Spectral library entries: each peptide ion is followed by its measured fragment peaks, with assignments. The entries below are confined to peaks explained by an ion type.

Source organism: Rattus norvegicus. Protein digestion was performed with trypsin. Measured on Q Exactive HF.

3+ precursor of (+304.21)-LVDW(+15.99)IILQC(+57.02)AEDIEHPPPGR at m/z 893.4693
110.071	27	imm H
175.119	5	y1
242.150	3	int LQ
305.215	5	cleaved tag
318.109	3	int DW(+15.99)
329.194	7	y3
409.219	4	y4-NH3
418.299	13	b1
426.246	24	y4
476.144	5	int C(+57.02)AED
506.272	8	y5-NH3
517.367	14	b2
523.299	100	y5
632.395	61	b3
660.358	26	y6
789.401	10	y7
834.469	68	b4
902.486	17	y8
919.558	11	a5
929.543	4	b5-H2O
947.553	65	b5
1015.501	3	y17-NH3++
1017.512	13	y9
1060.637	44	b6
1146.554	12	y10
1173.722	17	b7
1217.592	16	y11
1301.783	7	b8
1360.601	4	y12-NH3
1377.623	26	y12
1461.810	3	b9
1488.661	14	y13-NH3
1505.682	16	y13
1618.765	18	y14
2156.104	4	b15
2678.390	4	parent
Estimated confidence: fairly confident, 90%